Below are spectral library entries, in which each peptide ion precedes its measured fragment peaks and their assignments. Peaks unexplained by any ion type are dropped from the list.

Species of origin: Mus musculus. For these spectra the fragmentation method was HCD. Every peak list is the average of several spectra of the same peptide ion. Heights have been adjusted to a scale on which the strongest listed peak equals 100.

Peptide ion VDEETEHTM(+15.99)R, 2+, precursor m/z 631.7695
102.055	34	imm(E)
110.071	22	imm(H)
112.087	7	imm(R-NH3)
158.092	6	y1-NH3
175.119	52	y1
187.107	52	a2
215.102	100	b2
258.156	15	y2-CH4SO
322.153	12	y2
326.133	6	b3-H2O
342.129	10	internal-EET-H2O
344.145	32	b3
356.108	6	internal-DEE-H2O
359.203	34	y3-CH4SO
360.138	4	internal-EET
363.680	7	y6-CH4SO 2+
374.119	19	internal-DEE
395.678	9	y6 2+
423.201	29	y3
428.204	6	y7-CH4SO 2+
445.190	4	a4
451.194	11	y7-H2O 2+
460.199	8	y7 2+
473.188	7	b4
492.722	16	y8-CH4SO 2+
496.262	62	y4-CH4SO
515.715	19	y8-H2O 2+
524.721	15	y8 2+
550.235	30	y9-CH4SO 2+
556.220	4	b5-H2O
560.260	37	y4
573.227	8	y9-H2O 2+
582.235	24	y9 2+
599.769	23	parent-CH4SO 2+
622.761	5	parent-H2O 2+
625.304	37	y5-CH4SO
689.302	21	y5
726.352	72	y6-CH4SO
772.341	4	y6-H2O
790.349	32	y6
812.342	4	a7
840.335	5	b7
855.394	34	y7-CH4SO
919.394	14	y7
984.437	36	y8-CH4SO
1048.433	10	y8
1099.464	30	y9-CH4SO
1163.461	9	y9
Reliability: 99%